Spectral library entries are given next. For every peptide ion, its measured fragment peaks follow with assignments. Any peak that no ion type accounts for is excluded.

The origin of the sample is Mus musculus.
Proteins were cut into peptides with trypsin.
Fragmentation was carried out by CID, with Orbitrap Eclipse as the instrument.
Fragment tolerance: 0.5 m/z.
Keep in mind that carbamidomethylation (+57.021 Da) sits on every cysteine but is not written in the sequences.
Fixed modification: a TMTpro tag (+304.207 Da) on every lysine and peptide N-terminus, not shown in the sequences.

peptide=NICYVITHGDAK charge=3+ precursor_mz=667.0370
416.30 (54)[y_5^2]  451.35 (23)[y_1]  466.71 (33)[y_6^2]  477.92 (18)[b_5^2]
522.43 (34)[y_2]  575.88 (9)[b_7-H2O^2]  637.36 (30)[y_3]  638.22 (4)[y_3 isotope]
654.54 (6)[y_9^2]  681.82 (9)[b_9^2]  692.37 (14)[b_3]  693.19 (4)[b_3 isotope]
694.43 (100)[y_4]  695.34 (8)[y_4 isotope]  739.31 (44)[b_10^2]  774.94 (26)[b_11^2]
790.92 (4)[y_11^2]  831.43 (51)[y_5]  855.41 (39)[b_4]  856.40 (6)[b_4 isotope]
932.49 (26)[y_6]  933.45 (7)[y_6 isotope]  954.58 (58)[b_5]  1067.53 (50)[b_6]
1168.59 (42)[b_7]
Reliability: almost certain

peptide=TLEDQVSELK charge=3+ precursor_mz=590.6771
390.89 (6)[y_4^2]  434.26 (11)[y_1-NH3]  446.20 (22)[b_5^2]  451.43 (100)[y_1]
452.53 (11)[y_1 isotope]  495.91 (67)[b_6^2]  519.40 (3)[b_2]  530.35 (16)[b_7-H2O^2]
539.38 (15)[b_7^2]  546.37 (6)[y_2-H2O]  564.39 (87)[y_2]  565.53 (4)[y_2 isotope]
603.81 (25)[b_8^2]  648.42 (9)[b_3]  651.36 (5)[b_9-H2O^2]  660.41 (92)[b_9^2]
693.37 (9)[y_3]  762.37 (3)[y_4-H2O]  763.34 (4)[b_4]  780.42 (19)[y_4]
891.43 (20)[b_5]  892.24 (2)[b_5 isotope]  990.50 (13)[b_6]  1206.49 (3)[b_8]
1207.37 (2)[b_8 isotope]
Reliability: almost certain